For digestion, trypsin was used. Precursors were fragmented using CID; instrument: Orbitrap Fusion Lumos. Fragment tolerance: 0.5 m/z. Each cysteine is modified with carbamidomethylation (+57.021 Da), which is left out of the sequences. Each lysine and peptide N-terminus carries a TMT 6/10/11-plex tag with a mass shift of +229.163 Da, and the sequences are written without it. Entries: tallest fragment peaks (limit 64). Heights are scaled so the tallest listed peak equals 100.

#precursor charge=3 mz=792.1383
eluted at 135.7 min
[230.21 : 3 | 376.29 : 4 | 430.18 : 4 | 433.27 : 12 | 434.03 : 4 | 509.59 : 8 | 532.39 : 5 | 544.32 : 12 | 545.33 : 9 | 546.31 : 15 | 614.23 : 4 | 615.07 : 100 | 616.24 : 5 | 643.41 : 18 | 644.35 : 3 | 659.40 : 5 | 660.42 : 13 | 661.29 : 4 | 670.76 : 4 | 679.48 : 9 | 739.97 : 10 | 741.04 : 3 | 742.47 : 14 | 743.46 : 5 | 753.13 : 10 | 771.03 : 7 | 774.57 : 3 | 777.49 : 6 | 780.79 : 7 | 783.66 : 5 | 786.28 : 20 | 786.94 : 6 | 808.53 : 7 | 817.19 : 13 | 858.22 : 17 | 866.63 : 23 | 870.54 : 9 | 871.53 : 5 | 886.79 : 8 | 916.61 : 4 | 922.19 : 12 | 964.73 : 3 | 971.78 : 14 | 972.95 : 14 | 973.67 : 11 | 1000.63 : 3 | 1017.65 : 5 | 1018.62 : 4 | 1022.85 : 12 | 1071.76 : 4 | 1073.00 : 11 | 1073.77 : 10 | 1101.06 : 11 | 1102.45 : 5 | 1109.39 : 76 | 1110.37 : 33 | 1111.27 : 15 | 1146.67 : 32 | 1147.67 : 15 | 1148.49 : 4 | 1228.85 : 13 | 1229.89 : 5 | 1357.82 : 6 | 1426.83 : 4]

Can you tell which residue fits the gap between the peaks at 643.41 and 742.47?
That is a gap of 99.06, so it matches valine (V) (residue mass 99.07).

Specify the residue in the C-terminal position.
Lysine (K).

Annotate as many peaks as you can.
376.29: y1, 433.27: y2, 532.39: y3, 660.42: y5, 1228.85: y8, 615.07: y8^2+, 753.13: y10^2+, 817.19: y11^2+, 866.63: y12^2+, 972.95: y14^2+, 1022.85: y15^2+, 430.18: b2, 544.32: b3, 643.41: b4, 742.47: b5, 870.54: b6, 1146.67: b8, 858.22: b11^2+, 886.79: b12^2+, 922.19: b13^2+, 971.78: b14^2+, 679.48: b10^2+ or y9^2+, 786.28: prec-H2O^3+, 644.35: b4 M+1, 661.29: y5 M+1, 743.46: b5 M+1, 871.53: b6 M+1, 1147.67: b8 M+1, 1229.89: y8 M+1

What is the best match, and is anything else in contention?
1. TVNVVQFEPNKGAVGK (confidence 0.99)

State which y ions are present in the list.
y1, y2, y3, y5, y8, y10, y11, y12, y14 and y15.

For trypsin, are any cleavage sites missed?
Yes: after K11 (1 in all).

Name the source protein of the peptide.
Glycine--tRNA ligase (Gars1, Q5I0G4), residues 480 to 495.